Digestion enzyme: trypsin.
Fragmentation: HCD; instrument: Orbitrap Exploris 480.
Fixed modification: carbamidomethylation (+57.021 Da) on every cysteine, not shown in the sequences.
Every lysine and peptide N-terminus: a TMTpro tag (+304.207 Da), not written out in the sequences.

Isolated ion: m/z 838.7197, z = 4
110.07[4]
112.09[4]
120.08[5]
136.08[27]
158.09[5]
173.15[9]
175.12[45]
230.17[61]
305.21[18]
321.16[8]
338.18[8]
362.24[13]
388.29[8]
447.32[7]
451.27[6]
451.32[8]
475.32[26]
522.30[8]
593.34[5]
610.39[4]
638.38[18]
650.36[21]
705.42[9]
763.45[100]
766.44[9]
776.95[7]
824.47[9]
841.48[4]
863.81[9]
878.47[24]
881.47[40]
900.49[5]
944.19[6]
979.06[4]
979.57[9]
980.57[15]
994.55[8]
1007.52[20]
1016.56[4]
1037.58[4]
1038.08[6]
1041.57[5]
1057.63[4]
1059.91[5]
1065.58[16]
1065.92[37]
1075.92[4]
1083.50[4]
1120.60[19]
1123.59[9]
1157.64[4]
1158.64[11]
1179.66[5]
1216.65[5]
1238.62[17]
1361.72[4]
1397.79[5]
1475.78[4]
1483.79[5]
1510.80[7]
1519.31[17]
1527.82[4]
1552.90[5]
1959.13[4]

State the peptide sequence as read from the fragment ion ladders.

The precursor is at m/z 838.7197, its charge is 4+, and its neutral mass is 3350.850 Da.

The y-ion series, read from the C-terminus, with a start of 19.018 (water plus a proton):
y1 175.12: +156.10 = R
y2 338.18: +163.06 = Y
y3 451.27: +113.09 = L/I
y4 522.30: +71.03 = A
y5 593.34: +71.04 = A
y6 650.36: +57.02 = G
y7 763.45: +113.09 = L/I
y8 878.47: +115.02 = D
y9 1007.52: +129.05 = E
y10 1120.60: +113.08 = L/I
y11 1552.90: +432.30 = K(+304.21)
Subtracting the last y ion from MH+: 1798.96 = a gap (residues unknown)

From the N-terminus, the b series, with one proton (1.007) as its origin:
b1 362.24: +361.23 = G with the terminal +304.21
b2 475.32: +113.08 = L/I
b3 638.38: +163.06 = Y
b4 766.44: +128.06 = Q
b5 881.47: +115.03 = D
b6 994.55: +113.08 = L/I
b7 1123.59: +129.04 = E
b8 1238.62: +115.03 = D

Joining the ladders at b 1238.62 and y 1552.90: 561.34 = a gap that may be E + K(+304.21) (this step gives no order)

So far the sequence reads GLYQDLED[gap 561.34]KLEDLGAALYR, with masses in place of the unread parts. Mass does not tell L from I, so L stands for either.

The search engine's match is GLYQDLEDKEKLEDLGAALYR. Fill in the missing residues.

The gap of 561.34 is K(+304.21)E, calculated 561.345.
The whole peptide comes to 3350.854 Da, against 3350.850 measured.

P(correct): 0.99
Ion assignments:
mz,ion
112.09,imm. R-NH3
136.08,imm. Y
158.09,y1-NH3
175.12,y1
305.21,intact tag
321.16,y2-NH3
338.18,y2
362.24,b1
447.32,a2
451.27,y3
475.32,b2
522.30,y4
593.34,y5
610.39,a3
638.38,b3
650.36,y6
705.42,y13³⁺
763.45,y7
766.44,b4
776.95,y11²⁺
824.47,y16³⁺
841.48,y12²⁺
863.81,b14³⁺
878.47,y8
881.47,b5
900.49,b10²⁺
944.19,b17³⁺
994.55,b6
1007.52,y9
1057.63,y13²⁺
1059.91,b20³⁺
1120.60,y10
1123.59,b7
1179.66,y15²⁺
1238.62,b8
1552.90,y11